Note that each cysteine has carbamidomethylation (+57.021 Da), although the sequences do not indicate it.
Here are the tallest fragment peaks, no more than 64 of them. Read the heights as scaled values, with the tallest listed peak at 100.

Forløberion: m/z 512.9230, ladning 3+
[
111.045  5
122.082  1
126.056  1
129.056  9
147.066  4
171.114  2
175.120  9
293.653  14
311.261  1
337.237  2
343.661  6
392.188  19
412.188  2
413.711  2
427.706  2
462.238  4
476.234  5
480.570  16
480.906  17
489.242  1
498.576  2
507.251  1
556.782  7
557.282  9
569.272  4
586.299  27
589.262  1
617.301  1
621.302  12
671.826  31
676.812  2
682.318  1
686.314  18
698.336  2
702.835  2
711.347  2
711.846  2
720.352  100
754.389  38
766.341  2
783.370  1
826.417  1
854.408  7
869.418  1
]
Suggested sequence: PPTESRDPAPGQER - 99%
Elemental formula: C63H101N21O24
Monoisotopic mass: 1535.7328 Da
Share of listed intensity explained: 85%
From protein: X antigen family member 3 (XAGE3, Q8WTP9)
Protein's organism: Homo sapiens
Precursor neutral mass: 1535.747 Da
Fragment matches: 720.352 [y13++], 754.389 [y7], 671.826 [y12++], 586.299 [y5], 392.188 [b7++], 686.314 [internal PTESRD], 480.906 [y13+++ iso1], 480.570 [y13+++], 293.653 [y5++], 621.302 [y11++], 557.282 [y10++ iso1], 175.120 [y1], 556.782 [y10++], 476.234 [b9++], 569.272 [y5-NH3], 711.846 [y13-NH3++], 766.341 [b7-NH3], 711.347 [y13-H2O++], 412.188 [internal PGQE], 507.251 [precursor-NH3+++], 869.418 [y8], 617.301 [b12++], 783.370 [b7], 489.242 [y4]

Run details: The analysed material came from Homo sapiens. Fragmentation by HCD.